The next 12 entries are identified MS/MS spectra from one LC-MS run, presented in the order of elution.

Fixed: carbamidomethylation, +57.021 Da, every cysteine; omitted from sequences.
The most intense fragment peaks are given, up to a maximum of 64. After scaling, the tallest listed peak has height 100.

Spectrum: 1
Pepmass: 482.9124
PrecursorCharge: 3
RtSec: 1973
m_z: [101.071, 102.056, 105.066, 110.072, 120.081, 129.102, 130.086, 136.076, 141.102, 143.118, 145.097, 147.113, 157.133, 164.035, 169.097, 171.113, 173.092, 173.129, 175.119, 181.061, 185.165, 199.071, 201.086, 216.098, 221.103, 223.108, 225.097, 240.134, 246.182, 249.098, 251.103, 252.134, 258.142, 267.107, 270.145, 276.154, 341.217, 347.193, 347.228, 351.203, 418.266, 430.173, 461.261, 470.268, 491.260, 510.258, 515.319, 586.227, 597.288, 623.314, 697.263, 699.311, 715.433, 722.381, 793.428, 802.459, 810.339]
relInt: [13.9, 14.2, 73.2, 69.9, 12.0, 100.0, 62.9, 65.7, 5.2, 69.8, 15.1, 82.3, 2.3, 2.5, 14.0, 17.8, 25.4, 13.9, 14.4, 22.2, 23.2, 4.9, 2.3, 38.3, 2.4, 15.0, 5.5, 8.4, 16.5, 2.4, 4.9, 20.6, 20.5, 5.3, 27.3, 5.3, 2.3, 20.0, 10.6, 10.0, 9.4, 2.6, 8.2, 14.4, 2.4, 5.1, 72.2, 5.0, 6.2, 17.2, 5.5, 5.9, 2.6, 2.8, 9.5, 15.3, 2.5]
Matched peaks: y1 +K 147.113; y2 +V 246.182; y3 +T 347.228; y4 +A 418.266; y5 +P 515.319; y7 +SI 715.433; y8 +S 802.459; y9^2 +H 470.268; b2 +SQ 216.098; y1-H2O 129.102; y1-NH3 130.086; y9-H2O^2 461.261; b2-NH3 199.071; PA-CO internal 141.102; AT-CO internal 145.097; PA internal 169.097; AT internal 173.092; HS internal 225.097; EH-H2O internal 249.098; PAT-H2O internal 252.134; EH internal 267.107; PAT internal 270.145; YEH internal 430.173; immonium Q 101.071; immonium E 102.056; immonium H 110.072; immonium Y 136.076
Interpretation: SQYEHSSIPATVK (0.99)
Mods: none
Mass error: +0.2 ppm
Bonds covered: 9 of 12
Observed mass: 1445.715 Da

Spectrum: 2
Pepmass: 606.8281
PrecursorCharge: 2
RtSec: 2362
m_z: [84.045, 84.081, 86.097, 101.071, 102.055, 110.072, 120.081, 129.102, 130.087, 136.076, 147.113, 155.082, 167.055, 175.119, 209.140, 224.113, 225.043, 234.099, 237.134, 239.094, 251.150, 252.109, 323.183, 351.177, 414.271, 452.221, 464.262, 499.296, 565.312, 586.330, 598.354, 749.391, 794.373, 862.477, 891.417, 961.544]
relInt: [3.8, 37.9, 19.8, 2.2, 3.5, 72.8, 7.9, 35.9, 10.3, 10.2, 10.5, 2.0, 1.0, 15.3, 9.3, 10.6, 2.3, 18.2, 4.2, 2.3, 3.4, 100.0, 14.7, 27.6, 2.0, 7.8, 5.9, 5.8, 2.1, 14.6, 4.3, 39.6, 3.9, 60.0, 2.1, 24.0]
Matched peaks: y1 +R 175.119; y5 499.296; y6 +S 586.330; y7 +Y 749.391; y8 +I 862.477; y9 +V 961.544; b3 +GGH 252.109; b4 +V 351.177; b5 +I 464.262; b3-H2O 234.099; a3 224.113; a4 323.183; GP internal 155.082; HV-CO internal 209.140; HV internal 237.134; immonium L/I 86.097; immonium H 110.072; immonium Y 136.076
Interpretation: GGHVIYSGPLGR (0.99)
Mods: none
Mass error: +0.4 ppm
Bonds covered: 6 of 11
Observed mass: 1211.642 Da
Likely also present: NSLHIVAEPEKPSPAVK, 3+, precursor 606.00. Ions: y1 147.113; y4 414.271; b4 452.221; b5 565.312; y6 598.354

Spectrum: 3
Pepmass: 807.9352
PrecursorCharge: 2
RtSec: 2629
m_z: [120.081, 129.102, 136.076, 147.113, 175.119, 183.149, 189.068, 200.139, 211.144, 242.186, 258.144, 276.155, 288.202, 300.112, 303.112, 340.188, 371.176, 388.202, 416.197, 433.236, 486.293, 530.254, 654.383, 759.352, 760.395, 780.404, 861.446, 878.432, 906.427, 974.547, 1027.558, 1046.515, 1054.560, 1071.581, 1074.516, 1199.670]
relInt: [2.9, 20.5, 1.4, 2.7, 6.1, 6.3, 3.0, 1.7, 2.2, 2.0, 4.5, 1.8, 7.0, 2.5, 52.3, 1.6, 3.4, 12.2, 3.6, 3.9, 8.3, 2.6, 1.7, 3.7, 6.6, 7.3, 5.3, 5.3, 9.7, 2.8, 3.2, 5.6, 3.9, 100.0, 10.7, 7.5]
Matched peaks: y1 +R 175.119; y2 +I 288.202; y7 760.395; y8 +T 861.446; y10 +PL 1071.581; y11 +K 1199.670; b2 +MG 189.068; b3 +N 303.112; b4 +L 416.197; y10-NH3 1054.560; a4 388.202; PL-CO internal 183.149; PL internal 211.144; LK internal 242.186
Interpretation: MGNLKPLTGTQGEIR (0.99)
Mods: none
Mass error: -0.0 ppm
Bonds covered: 8 of 14
Observed mass: 1613.856 Da

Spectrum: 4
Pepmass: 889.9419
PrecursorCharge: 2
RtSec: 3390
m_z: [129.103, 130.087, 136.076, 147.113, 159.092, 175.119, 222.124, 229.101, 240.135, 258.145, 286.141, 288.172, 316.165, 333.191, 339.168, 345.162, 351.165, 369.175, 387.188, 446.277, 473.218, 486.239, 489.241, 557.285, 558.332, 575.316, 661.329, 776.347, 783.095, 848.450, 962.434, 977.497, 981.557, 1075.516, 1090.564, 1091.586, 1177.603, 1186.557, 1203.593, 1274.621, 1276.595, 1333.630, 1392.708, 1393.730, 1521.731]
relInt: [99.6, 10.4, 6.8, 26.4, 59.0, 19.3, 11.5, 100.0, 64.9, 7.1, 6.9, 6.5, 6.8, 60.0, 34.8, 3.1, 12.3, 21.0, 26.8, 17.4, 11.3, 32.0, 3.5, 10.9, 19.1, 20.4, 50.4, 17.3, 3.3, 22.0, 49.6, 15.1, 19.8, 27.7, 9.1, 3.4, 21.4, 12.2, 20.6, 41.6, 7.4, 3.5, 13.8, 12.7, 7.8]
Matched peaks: y1 +K 147.113; y2 +W 333.191; y3 +L 446.277; y4 +E 575.316; y7 +SSV 848.450; y8 +E 977.497; y9 +L 1090.564; y10 +S 1177.603; y12 +SQ 1392.708; y13 +E 1521.731; b2 +EK 258.145; b3 +E 387.188; b12 1333.630; y1-H2O 129.103; y1-NH3 130.087; y2-NH3 316.165; b2-H2O 240.135; b3-H2O 369.175; b11-H2O 1186.557; immonium W 159.092
Interpretation: EKESQSLESSVELWK (0.99)
Mods: none
Mass error: -2.3 ppm
Bonds covered: 10 of 14
Observed mass: 1777.869 Da

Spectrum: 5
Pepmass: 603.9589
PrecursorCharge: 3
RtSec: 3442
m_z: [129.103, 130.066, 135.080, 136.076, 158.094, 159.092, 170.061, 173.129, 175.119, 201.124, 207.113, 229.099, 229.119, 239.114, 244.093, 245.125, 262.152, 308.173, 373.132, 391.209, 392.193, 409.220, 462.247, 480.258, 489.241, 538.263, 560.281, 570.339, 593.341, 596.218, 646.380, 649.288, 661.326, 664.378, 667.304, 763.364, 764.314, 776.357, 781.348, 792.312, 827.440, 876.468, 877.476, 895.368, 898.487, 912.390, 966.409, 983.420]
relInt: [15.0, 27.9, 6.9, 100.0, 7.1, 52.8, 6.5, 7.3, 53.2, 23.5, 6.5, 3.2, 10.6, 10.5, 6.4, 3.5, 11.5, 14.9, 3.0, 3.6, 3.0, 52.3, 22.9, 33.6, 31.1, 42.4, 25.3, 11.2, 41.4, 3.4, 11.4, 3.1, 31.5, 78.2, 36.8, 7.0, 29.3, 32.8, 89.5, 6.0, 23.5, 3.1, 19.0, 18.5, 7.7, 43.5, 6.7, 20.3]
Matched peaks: y1 +R 175.119; y2 +S 262.152; y4 +EF 538.263; y5 +E 667.304; y6 +N 781.348; y7 +M 912.390; y8 +A 983.420; b3 +AVH 308.173; b4 +T 409.220; b5 +A 480.258; b6 +L 593.341; b7 +A 664.378; b8 +Y 827.440; b9 +A 898.487; y1-NH3 158.094; y2-NH3 245.125; y3-NH3 392.193; y5-H2O 649.288; y6-NH3 764.314; y7-NH3 895.368; y8-NH3 966.409; b4-H2O 391.209; b5-H2O 462.247; HT internal 239.114; NE internal 244.093; immonium Y 136.076
Interpretation: AVHTALAYAMNEEFSR (0.99)
Mods: none
Mass error: +1.8 ppm
Bonds covered: 12 of 15
Source protein: Vesicle-associated membrane protein 711 (VAMP711, O49377)
Location: 94-109
Organism: Arabidopsis thaliana
Observed mass: 1808.855 Da

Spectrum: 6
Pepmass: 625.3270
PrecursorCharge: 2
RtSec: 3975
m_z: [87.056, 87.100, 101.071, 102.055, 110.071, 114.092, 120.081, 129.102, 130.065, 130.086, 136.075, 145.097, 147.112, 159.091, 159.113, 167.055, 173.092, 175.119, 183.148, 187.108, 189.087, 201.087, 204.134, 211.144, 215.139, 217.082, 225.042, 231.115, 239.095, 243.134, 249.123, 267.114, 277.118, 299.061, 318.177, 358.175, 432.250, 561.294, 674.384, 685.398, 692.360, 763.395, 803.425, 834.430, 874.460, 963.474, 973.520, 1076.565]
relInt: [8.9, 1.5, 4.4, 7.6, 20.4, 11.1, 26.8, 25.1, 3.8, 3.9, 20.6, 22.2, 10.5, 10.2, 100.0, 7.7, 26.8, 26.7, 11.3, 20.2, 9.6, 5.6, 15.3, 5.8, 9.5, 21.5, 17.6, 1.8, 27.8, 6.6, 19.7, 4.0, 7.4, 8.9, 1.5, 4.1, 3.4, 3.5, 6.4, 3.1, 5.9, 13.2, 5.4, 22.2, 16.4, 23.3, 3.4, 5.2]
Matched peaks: y1 +R 175.119; y4 +SLG 432.250; y5 +E 561.294; y6 +I 674.384; y7 +E 803.425; y8 +A 874.460; y9 +V 973.520; b2 +EF 277.118; b3-H2O 358.175; a1 102.055; a2 249.123; immonium F 120.081
Interpretation: EFVAEIESLGR (0.98)
Mods: none
Mass error: +3.5 ppm
Bonds covered: 7 of 10
Observed mass: 1248.639 Da
Likely also present: TAIEAACMLLR, 2+, precursor 624.83. Ions: b2 173.092; y5 692.360; y6 763.395; y7 834.430; y8 963.474

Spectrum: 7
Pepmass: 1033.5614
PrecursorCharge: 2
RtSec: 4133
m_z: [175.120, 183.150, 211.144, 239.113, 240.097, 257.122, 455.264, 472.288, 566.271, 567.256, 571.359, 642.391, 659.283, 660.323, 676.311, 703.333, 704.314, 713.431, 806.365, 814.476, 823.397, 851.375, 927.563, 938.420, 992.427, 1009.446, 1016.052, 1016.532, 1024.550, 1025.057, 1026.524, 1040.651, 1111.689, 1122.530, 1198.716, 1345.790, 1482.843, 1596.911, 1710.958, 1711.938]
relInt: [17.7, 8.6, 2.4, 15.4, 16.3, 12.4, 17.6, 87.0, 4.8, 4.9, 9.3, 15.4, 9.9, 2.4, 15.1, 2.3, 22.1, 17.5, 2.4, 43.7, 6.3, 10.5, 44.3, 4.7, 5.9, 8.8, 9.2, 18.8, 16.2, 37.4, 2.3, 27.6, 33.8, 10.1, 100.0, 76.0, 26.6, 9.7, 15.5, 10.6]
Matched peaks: y1 +R 175.120; y4 +PLS 472.288; y5 +V 571.359; y6 +A 642.391; y7 +A 713.431; y8 +T 814.476; y9 +I 927.563; y10 +I 1040.651; y11 +A 1111.689; y12 +S 1198.716; y13 +F 1345.790; y14 +H 1482.843; y15 +N 1596.911; y16 +N 1710.958; b2 +QQ 257.122; y4-NH3 455.264; b2-H2O 239.113; b2-NH3 240.097; b5-H2O 566.271; b5-NH3 567.256; b6-H2O 703.333; b6-NH3 704.314; b7-NH3 851.375; b8-NH3 938.420; b9-NH3 1009.446; b10-NH3 1122.530; prec-H2O^2 1024.550; prec-NH3^2 1025.057; PL-CO internal 183.150; PL internal 211.144
Interpretation: QQVNNHFSAIITAAVPLSR (0.99)
Mods: none
Mass error: +0.7 ppm
Bonds covered: 15 of 18
Observed mass: 2065.108 Da

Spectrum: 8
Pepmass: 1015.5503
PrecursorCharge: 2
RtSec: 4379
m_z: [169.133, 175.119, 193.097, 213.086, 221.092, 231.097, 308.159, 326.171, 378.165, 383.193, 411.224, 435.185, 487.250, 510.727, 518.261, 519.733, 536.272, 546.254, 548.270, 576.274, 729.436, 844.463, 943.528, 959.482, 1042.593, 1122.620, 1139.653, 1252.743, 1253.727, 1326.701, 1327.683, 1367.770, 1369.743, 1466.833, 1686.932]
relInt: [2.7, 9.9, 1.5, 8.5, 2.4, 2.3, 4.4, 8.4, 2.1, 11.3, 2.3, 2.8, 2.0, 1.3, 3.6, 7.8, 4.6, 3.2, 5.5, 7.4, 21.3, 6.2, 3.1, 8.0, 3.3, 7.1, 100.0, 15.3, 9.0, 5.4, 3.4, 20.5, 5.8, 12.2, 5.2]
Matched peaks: y1 +R 175.119; y6 729.436; y7 +D 844.463; y8 +V 943.528; y9 +V 1042.593; y10 +P 1139.653; y11 +I 1252.743; y12 +D 1367.770; y13 +V 1466.833; b2 +ET 231.097; y10-NH3 1122.620; b2-H2O 213.086; b3-H2O 326.171; b4-H2O 383.193; b5-H2O 546.254; GY-CO internal 193.097; GY internal 221.092; YVD internal 378.165; PVVD internal 411.224; GYVD internal 435.185
Interpretation: ETLGYVDIPVVDVVNNKR (0.99)
Mods: none
Mass error: +0.8 ppm
Bonds covered: 10 of 17
Observed mass: 2029.086 Da

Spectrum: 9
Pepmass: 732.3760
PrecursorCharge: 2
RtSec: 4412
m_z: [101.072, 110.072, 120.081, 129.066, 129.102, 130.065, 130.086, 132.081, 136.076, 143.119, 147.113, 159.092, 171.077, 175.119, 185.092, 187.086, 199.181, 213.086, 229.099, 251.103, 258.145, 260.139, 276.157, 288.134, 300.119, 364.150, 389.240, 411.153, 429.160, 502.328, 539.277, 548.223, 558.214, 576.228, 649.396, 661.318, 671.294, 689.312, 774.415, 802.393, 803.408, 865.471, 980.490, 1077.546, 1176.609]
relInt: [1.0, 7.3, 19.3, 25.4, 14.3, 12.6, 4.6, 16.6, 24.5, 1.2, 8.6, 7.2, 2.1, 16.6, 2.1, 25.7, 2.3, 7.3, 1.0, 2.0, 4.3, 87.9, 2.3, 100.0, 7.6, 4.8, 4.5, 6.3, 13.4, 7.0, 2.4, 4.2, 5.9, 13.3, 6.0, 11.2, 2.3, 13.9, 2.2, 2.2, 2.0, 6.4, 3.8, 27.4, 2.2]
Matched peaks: y1 +K 147.113; y2 +E 276.157; y3 +L 389.240; y4 +L 502.328; y5 +F 649.396; y7 +SE 865.471; y8 +D 980.490; y9 +P 1077.546; y9^2 539.277; y10 +V 1176.609; b2 +TW 288.134; y1-H2O 129.102; y1-NH3 130.086; y2-H2O 258.145; a2 260.139; PD-CO internal 185.092; PD internal 213.086; PDS internal 300.119; SEF internal 364.150; PDSE internal 429.160; PDSEF internal 576.228; PDSEFL internal 689.312; immonium F 120.081; immonium W 159.092
Interpretation: TWVPDSEFLLEK (0.99)
Mods: none
Mass error: +2.1 ppm
Bonds covered: 9 of 11
Observed mass: 1462.737 Da

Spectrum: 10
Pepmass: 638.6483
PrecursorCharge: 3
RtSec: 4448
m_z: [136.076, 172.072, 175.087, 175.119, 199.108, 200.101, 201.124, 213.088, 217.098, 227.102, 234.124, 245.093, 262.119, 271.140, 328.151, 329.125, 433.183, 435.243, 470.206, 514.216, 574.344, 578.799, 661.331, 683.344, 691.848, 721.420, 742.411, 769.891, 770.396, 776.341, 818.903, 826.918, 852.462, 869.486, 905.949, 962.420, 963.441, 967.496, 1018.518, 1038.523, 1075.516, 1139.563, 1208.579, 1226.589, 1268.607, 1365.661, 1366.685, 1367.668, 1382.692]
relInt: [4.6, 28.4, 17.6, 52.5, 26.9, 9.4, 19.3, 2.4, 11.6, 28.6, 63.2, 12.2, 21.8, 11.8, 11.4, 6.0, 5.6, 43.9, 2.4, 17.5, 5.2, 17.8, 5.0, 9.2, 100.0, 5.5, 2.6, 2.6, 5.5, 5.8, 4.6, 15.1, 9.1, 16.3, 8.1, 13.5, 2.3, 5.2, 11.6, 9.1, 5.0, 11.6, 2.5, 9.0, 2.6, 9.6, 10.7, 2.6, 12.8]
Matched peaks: y1 +R 175.119; y6 869.486; y6^2 435.243; y9^2 +TAD 578.799; y11 +PE 1382.692; y11^2 691.848; y13^2 +GV 769.891; y14^2 +N 826.918; b2 +NF 262.119; b4 +NG 433.183; y4-NH3 574.344; y5-NH3 721.420; y6-NH3 852.462; y7-NH3 967.496; y8-NH3 1038.523; y9-NH3 1139.563; y10-NH3 1268.607; y11-NH3 1365.661; y11-NH3^2 683.344; b2-NH3 245.093; a2 234.124; NG internal 172.072; PE-CO internal 199.108; PE internal 227.102; NGV internal 271.140; PET internal 328.151; PETAD internal 514.216
Interpretation: NFNGVPETADMFFLRR (0.90)
Mods: none
Mass error: -1.2 ppm
Bonds covered: 7 of 15
Observed mass: 1912.923 Da

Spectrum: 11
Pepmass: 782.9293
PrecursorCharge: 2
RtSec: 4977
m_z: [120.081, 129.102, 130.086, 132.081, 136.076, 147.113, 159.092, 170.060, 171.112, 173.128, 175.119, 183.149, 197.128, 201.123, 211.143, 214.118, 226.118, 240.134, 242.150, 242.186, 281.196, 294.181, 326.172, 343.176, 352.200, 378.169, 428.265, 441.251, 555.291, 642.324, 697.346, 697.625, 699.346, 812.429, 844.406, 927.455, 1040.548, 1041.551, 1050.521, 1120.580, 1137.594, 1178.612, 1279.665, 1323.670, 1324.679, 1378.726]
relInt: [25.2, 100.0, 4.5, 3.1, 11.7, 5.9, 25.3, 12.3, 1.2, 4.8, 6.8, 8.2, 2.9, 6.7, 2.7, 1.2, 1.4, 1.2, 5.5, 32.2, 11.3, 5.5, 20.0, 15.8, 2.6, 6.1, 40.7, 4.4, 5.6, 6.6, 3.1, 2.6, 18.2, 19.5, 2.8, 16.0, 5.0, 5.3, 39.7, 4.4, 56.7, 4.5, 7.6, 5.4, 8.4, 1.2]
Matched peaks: y1 +K 147.113; y2 +F 294.181; y3 +F 441.251; y4 +N 555.291; y5 +S 642.324; y6 +G 699.346; y7 +L 812.429; y8 +D 927.455; y9 +L 1040.548; y10 +P 1137.594; y11 +W 1323.670; b2 +LK 242.186; b3 +W 428.265; y1-H2O 129.102; y1-NH3 130.086; LG internal 171.112; PL-CO internal 183.149; PL internal 211.143; PLD internal 326.172; immonium F 120.081; immonium W 159.092; y9 iso1 1041.551; y11 iso1 1324.679
Interpretation: LKWPLDLGSNFFK (0.99)
Mods: none
Mass error: -0.6 ppm
Bonds covered: 11 of 12
Observed mass: 1563.844 Da

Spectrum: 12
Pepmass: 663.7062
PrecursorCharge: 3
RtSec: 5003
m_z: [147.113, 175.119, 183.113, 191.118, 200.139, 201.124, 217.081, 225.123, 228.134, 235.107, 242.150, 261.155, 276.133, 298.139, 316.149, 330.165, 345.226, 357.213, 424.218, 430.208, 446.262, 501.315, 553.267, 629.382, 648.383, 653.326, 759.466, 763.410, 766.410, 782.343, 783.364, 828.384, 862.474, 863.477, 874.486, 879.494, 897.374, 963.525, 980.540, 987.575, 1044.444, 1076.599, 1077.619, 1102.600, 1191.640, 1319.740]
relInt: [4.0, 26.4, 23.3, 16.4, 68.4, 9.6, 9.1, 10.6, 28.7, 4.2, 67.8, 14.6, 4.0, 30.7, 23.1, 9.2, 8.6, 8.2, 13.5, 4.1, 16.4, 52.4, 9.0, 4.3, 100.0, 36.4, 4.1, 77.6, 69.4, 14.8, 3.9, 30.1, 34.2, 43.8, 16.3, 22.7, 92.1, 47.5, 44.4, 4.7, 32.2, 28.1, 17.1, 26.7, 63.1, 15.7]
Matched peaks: y1 +R 175.119; y3 +LG 345.226; y5 +GV 501.315; y6 +F 648.383; y7 +D 763.410; y8 +V 862.474; y9 +T 963.525; y10 +L 1076.599; y11 +D 1191.640; y12 +K 1319.740; y16^2 874.486; b2 +IQ 242.150; b16^2 879.494; b2-NH3 225.123; TV-H2O internal 183.113; QV-CO internal 200.139; TV internal 201.124; SE internal 217.081; QV internal 228.134; VSE-H2O internal 298.139; VSE internal 316.149; SEL internal 330.165; LKD internal 357.213
Interpretation: IQVSELKDLTVDFGVLGR (0.99)
Mods: none
Mass error: +1.3 ppm
Bonds covered: 12 of 17
Observed mass: 1988.097 Da

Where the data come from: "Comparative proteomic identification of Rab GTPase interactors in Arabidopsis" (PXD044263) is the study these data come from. The sample was obtained from Arabidopsis thaliana. Experimental condition: strain: Col-0; material: roots; treatment: naphthyl acetic acid; dose: 5 µM; time: 3 days after treatment (17 days growth); medium: 0.3x Murashige and Skoog, 1% sucrose, liquid; extract: anti-GFP co-immunoprecipitation of crosslinked microsomes. Digestion enzyme: trypsin. Acquired on Q Exactive.